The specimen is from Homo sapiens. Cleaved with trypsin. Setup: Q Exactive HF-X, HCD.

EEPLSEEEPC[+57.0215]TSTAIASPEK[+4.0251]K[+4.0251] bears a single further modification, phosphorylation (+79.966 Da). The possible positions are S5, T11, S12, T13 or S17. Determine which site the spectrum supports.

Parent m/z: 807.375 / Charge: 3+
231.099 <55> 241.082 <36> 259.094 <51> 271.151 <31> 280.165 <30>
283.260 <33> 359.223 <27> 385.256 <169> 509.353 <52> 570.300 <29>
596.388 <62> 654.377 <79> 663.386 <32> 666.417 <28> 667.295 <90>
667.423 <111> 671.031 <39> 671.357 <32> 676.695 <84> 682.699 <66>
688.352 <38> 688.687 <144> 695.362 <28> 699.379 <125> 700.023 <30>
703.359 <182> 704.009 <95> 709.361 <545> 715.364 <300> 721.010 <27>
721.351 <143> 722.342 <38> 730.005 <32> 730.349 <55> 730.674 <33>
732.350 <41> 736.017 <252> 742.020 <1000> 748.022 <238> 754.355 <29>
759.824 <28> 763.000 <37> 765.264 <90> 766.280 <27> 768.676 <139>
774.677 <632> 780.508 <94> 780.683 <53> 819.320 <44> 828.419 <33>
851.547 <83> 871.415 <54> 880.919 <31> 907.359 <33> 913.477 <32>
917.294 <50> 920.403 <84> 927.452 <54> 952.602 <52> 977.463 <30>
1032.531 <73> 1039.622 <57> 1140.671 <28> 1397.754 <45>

The site that agrees with y13^2 at 699.379, b6 at 765.264 and y13 at 1397.754 is S5 and not T11. y13^2 at 699.379, b6 at 765.264 and y10 at 1039.622 can be explained by S5 but not by S12. S5 fits y13^2 at 699.379, b6 at 765.264 and y10 at 1039.622; the alternative, T13, fails to. The peptide is EEPLS[+79.9663]EEEPC[+57.0215]TSTAIASPEK[+4.0251]K[+4.0251], with the modification on S5.

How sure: very strong
Fragment assignments:
mz,ion
699.379,y13^2
667.423,y6
780.508,y7
765.264,b6
667.295,b6-98
851.547,y8
1032.531,y19-98^2
596.388,y5
1039.622,y10
231.099,a2
927.452,y17-98^2
952.602,y9
509.353,y4
259.094,b2
1397.754,y13
241.082,b2-18
828.419,y15^2
283.260,y2
1140.671,y11